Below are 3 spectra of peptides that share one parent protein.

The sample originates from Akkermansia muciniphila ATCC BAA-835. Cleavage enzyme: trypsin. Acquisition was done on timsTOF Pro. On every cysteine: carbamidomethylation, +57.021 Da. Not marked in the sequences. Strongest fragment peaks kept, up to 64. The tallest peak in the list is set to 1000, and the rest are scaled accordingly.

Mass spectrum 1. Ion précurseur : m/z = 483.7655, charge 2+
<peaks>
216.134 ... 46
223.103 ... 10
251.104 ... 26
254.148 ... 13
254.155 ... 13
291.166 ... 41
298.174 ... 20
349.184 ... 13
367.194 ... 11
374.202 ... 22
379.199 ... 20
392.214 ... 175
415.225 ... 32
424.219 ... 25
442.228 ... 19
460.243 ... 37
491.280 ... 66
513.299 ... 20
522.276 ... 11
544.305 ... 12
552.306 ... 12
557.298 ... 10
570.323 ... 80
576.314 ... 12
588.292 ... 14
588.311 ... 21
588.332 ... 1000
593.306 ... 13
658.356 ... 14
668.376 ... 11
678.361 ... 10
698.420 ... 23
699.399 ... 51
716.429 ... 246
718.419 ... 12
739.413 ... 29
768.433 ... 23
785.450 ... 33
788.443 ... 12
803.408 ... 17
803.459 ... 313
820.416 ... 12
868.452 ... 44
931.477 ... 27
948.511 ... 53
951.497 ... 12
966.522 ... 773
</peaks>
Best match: YSKPVTSGK (confidence 99%)
Annotated peaks: y3 at 291.17 | y4 at 392.21 | y5 at 491.28 | y6 at 588.33 | y7 at 716.43 | y8 at 803.46 | b2 at 251.10 | b3 at 379.20 | b8 at 820.42 | y4-H2O at 374.20 | y6-H2O at 570.32 | y7-H2O at 698.42 | y7-NH3 at 699.40 | y8-H2O at 785.45 | b5-H2O at 557.30 | b6-H2O at 658.36 | a2 at 223.10 | p at 966.52 | internal SK at 216.13 | internal PVT at 298.17 | internal PVTSG at 442.23

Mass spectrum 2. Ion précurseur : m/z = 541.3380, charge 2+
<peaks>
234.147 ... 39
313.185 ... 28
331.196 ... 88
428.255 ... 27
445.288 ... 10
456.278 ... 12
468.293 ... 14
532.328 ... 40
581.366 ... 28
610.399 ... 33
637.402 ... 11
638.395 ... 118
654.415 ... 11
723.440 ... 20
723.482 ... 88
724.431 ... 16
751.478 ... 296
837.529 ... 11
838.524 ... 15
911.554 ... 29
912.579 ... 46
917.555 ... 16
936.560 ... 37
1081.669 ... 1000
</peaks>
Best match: AVTRPLLPSK (confidence 99%)
Annotated peaks: y2 at 234.15 | y3 at 331.20 | y6 at 654.42 | y8 at 911.55 | b4 at 428.26 | b6 at 638.40 | b7 at 751.48 | b9^2 at 468.29 | y3-H2O at 313.19 | y6-NH3 at 637.40 | b9-H2O at 917.56 | a6 at 610.40 | a7 at 723.48 | p-H2O^2 at 532.33 | p at 1081.67

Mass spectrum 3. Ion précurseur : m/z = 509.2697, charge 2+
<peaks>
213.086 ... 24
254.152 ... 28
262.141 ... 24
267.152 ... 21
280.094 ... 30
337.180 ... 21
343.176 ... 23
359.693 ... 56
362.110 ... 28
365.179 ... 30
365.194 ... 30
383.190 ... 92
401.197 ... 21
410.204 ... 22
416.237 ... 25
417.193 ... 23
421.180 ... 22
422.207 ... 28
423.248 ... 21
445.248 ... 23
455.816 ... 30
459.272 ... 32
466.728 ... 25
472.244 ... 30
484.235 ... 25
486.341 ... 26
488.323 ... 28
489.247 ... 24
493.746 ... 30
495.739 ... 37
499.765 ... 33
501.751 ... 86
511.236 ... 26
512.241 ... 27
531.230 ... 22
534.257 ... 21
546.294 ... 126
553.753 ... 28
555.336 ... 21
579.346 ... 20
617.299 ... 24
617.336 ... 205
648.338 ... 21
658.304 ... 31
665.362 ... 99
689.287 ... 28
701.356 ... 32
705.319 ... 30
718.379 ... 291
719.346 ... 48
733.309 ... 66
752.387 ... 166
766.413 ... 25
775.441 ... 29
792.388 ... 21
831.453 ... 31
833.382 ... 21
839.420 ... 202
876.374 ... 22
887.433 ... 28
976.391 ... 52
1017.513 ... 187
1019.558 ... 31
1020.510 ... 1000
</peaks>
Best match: EGITASNLGR (confidence 99%)
Annotated peaks: y4 at 459.27 | y5 at 546.29 | y6 at 617.34 | y7 at 718.38 | y7^2 at 359.69 | y8 at 831.45 | y8^2 at 416.24 | b4 at 401.20 | b5 at 472.24 | y7-NH3 at 701.36 | b4-H2O at 383.19

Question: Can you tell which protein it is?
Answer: Uncharacterized protein (Amuc_0464, B2UNJ0).

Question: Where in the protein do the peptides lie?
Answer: EGITASNLGR (103-112), YSKPVTSGK (129-137), AVTRPLLPSK (172-181).

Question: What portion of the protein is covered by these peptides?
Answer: 29 of 209 residues; coverage 14%.